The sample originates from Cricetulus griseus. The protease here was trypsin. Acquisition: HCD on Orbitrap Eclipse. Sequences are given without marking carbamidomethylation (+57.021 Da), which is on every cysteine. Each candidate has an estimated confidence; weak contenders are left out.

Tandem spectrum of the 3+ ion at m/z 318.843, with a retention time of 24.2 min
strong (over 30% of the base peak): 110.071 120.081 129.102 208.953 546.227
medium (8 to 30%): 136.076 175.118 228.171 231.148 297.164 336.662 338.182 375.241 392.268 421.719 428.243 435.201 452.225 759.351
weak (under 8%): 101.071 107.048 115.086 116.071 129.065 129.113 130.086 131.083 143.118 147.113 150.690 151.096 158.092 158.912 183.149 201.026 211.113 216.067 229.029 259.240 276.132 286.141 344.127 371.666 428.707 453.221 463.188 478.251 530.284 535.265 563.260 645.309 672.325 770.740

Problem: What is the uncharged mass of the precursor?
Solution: Computed: 953.507 Da. Method: (m/z − 1.00728) × 3.

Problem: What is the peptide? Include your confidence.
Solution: KVFQNYR
Conf.: 0.98
Not ruled out: n/a

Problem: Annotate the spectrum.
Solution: 101.071 imm. Q | 120.081 imm. F | 129.113 imm. R | 136.076 imm. Y | 158.092 y1-NH3 | 175.118 y1 | 228.171 b2 | 338.182 y2 | 375.241 b3 | 435.201 y3-NH3 | 452.225 y3 | 563.260 y4-NH3

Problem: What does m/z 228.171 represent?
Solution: You are looking at b2 at m/z 228.171, which corresponds to the first 2 residues (KV), charge 1+.